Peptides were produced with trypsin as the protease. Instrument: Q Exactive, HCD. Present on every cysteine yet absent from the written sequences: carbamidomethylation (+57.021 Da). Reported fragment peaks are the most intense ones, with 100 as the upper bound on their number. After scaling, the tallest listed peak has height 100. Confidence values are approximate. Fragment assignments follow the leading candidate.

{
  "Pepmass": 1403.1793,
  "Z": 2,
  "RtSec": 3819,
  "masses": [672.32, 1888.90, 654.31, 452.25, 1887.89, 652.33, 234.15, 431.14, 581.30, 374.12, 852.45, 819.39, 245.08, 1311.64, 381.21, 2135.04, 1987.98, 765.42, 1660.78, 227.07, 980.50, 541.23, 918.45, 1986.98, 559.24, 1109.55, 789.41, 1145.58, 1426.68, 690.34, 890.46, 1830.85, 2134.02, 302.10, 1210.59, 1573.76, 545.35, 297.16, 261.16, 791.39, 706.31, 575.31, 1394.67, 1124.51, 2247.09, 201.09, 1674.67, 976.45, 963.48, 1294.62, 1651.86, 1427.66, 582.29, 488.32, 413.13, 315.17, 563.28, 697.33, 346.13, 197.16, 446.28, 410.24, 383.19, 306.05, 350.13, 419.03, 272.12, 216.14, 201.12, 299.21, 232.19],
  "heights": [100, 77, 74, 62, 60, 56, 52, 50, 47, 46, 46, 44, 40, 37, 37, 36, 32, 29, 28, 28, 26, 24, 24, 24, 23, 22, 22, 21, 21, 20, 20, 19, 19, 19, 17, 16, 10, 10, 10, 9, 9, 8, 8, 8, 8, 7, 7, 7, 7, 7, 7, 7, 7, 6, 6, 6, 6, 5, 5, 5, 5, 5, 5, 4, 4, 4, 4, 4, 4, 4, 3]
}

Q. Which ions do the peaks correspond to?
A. 234.15 (y2 +SK), 381.21 (y3 +F), 452.25 (y4 +A), 581.30 (y5 +E), 652.33 (y6 +A), 765.42 (y7 +L), 852.45 (y8 +S), 980.50 (y9 +Q), 1109.55 (y10 +E), 1210.59 (y11 +T), 1311.64 (y12 +T), 1426.68 (y13 +D), 1573.76 (y14 +F), 1660.78 (y15 +S), 1830.85 (y17 +GL), 1887.89 (y18 +G), 1986.98 (y19 +V), 2134.02 (y20 +F), 2247.09 (y21 +L), 245.08 (b2 +(ac)-SD), 374.12 (b3 +E), 431.14 (b4 +G), 559.24 (b5 +K), 672.32 (b6 +L), 819.39 (b7 +F), 918.45 (b8 +V), 1145.58 (b11 +GGL), 690.34 (b13 2+ +SF), 216.14 (y2-H2O), 563.28 (y5-H2O), 963.48 (y9-NH3), 1294.62 (y12-NH3), 227.07 (b2-H2O), 413.13 (b4-H2O), 541.23 (b5-H2O), 654.31 (b6-H2O), 346.13 (a3), 791.39 (a7), 890.46 (a8), 1394.67 (precursor-NH3 2+), 201.09 (internal-AE), 201.12 (internal-LS), 261.16 (internal-LF), 272.12 (internal-AEA), 297.16 (internal-EGK-H2O), 299.21 (internal-GKL), 302.10 (internal-DEG), 315.17 (internal-EGK), 350.13 (internal-SFD), 488.32 (internal-KLFV), 1888.90 (y18 13C), 1987.98 (y19 13C)

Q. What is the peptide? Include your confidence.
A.
  (ac)-SDEGKLFVGGLSFDTTEQSLAEAFSK (99%)

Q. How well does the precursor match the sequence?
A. theoretical_mz=1403.1769; error=+1.7 ppm.